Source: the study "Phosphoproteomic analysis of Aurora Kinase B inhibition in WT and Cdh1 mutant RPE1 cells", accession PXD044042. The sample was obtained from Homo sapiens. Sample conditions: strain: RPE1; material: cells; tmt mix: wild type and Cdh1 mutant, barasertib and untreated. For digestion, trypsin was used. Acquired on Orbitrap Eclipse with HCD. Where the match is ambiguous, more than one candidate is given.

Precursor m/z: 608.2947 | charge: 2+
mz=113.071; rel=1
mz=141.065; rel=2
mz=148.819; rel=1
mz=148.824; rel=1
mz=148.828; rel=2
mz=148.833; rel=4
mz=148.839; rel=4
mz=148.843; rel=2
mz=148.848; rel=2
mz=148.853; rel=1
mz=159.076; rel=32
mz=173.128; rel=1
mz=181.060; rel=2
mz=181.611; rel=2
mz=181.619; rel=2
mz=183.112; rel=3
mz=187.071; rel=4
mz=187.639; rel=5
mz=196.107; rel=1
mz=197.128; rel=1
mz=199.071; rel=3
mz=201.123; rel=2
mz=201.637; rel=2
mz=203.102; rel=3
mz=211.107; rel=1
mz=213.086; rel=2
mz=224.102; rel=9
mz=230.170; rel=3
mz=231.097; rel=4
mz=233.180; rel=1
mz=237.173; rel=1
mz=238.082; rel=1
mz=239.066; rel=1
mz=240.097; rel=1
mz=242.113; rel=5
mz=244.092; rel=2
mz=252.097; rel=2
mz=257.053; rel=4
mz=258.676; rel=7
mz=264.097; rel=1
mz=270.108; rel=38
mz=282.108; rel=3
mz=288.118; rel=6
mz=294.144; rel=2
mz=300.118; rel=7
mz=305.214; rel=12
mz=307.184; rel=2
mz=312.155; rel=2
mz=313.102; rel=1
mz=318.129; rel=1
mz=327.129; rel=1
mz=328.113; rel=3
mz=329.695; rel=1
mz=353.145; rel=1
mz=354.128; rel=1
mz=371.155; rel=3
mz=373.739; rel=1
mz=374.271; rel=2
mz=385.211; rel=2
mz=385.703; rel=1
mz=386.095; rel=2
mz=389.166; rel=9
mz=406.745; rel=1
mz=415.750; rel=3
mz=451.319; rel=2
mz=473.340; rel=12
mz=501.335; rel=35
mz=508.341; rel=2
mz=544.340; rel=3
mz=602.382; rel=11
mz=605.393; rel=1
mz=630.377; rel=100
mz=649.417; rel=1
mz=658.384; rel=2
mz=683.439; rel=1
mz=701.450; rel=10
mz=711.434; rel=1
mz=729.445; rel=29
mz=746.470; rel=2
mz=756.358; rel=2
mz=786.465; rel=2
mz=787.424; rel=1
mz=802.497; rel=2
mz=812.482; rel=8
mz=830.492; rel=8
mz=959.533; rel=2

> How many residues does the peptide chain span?
A total of 8 residues.

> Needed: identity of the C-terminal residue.
Alanine, written A.

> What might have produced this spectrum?
[+304.2071]-PVEVTES[+79.9663]A 0.98

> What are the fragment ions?
y2-H3PO4 at 159.076 | internal-VT-CO at 173.128 | internal-VT-H2O at 183.112 | internal-VT at 201.123 | internal-TE-CO at 203.102 | internal-TE-H2O at 213.086 | internal-TE at 231.097 | y2 at 257.053 | y3-H3PO4 at 288.118 | cleaved tag at 305.214 | a1 at 374.271 | y3 at 386.095 | y4-H3PO4 at 389.166 | a2 at 473.340 | b2 at 501.335 | a3 at 602.382 | b3 at 630.377 | a4 at 701.450 | b4-H2O at 711.434 | b4 at 729.445 | a5 at 802.497 | b5-H2O at 812.482 | b5 at 830.492 | b6 at 959.533

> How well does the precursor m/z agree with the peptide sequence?
Compared with the calculated m/z (608.2951), the error amounts to -0.7 ppm.

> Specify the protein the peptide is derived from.
UDP-N-acetylglucosamine--peptide N-acetylglucosaminyltransferase 110 kDa subunit (OGT, O15294), residues 1039 to 1046.

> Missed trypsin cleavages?
Zero.